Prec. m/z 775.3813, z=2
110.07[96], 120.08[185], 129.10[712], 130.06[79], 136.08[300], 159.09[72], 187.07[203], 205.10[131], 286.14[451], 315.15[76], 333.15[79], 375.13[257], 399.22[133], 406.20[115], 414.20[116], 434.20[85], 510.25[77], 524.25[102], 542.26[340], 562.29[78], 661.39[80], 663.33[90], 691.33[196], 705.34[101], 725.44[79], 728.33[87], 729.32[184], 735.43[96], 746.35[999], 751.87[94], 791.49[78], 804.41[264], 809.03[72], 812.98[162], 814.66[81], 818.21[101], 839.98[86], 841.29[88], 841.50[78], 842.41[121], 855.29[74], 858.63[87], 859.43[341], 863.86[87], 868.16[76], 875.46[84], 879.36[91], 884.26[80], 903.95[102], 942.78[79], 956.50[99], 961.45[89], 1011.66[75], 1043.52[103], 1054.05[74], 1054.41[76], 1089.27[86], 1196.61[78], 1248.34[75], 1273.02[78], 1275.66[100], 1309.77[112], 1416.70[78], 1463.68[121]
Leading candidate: GEVLYELPTNTQW
Confidence: confident, 99%
Modified residues: none
Chemical formula: C71H104N16O23
Monoisotopic mass: 1548.7460 Da
Error: +1.3 ppm
Explained intensity: 49%
Precursor neutral mass: 1548.748 Da
Peak identities: 205.10 = y1 | 333.15 = y2 | 434.20 = y3 | 746.35 = y6 | 859.43 = y7 | 187.07 = b2 | 286.14 = b3 | 399.22 = b4 | 562.29 = b5 | 691.33 = b6 | 804.41 = b7 | 315.15 = y2-H2O | 728.33 = y6-H2O | 729.32 = y6-NH3 | 842.41 = y7-NH3 | 663.33 = a6 | 406.20 = internal LYE | 414.20 = internal PTNT | 542.26 = internal PTNTQ | 136.08 = Imm-Y | 159.09 = Imm-W

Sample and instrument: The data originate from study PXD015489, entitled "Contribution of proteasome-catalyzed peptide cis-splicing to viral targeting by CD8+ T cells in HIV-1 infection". The sample was sourced from Homo sapiens. Sample details: strain: C8166; material: T cell line cells; treatment: uninfected; extract: HLA class I-bound peptides (W6/32 immunoprecipitation). There was no protease digestion in this experiment. Source instrument: Orbitrap Fusion Lumos.